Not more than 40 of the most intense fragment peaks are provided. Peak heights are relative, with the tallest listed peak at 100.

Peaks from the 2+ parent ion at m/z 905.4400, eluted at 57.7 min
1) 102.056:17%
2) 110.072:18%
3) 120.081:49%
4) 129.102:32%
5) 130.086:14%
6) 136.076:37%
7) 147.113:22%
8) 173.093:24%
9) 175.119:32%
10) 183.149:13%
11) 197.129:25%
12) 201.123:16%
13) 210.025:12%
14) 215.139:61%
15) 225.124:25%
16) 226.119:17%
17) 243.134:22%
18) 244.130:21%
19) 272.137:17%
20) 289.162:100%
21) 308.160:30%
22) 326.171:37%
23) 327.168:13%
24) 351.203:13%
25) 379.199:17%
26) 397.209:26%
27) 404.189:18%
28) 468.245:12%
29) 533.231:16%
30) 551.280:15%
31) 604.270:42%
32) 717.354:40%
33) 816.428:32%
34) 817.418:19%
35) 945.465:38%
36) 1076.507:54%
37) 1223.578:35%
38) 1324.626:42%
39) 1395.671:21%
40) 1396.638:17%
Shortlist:
1. ELTAATFMEVIAEDNR, probability 0.99
Modifications: none; Precursor neutral mass: 1808.865 Da
Fragment assignments: 102.056 a1+, 120.081 immonium F, 173.093 int TA, 175.119 y1+, 215.139 a2+, 225.124 b2-H2O+, 226.119 int TAA-H2O, 243.134 b2+, 244.130 int TAA, 272.137 y2-NH3+, 289.162 y2+, 326.171 b3-H2O+, 397.209 b4-H2O+, 404.189 y3+, 468.245 b5-H2O+, 533.231 y4+, 604.270 y5+, 717.354 y6+, 816.428 y7+, 945.465 y8+, 1076.507 y9+, 1223.578 y10+, 1324.626 y11+, 1395.671 y12+

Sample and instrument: Biological source: Homo sapiens. Conditions of this sample: material: ejaculated spermatozoa. Peptides were generated by digestion with trypsin. Fragmentation type: HCD.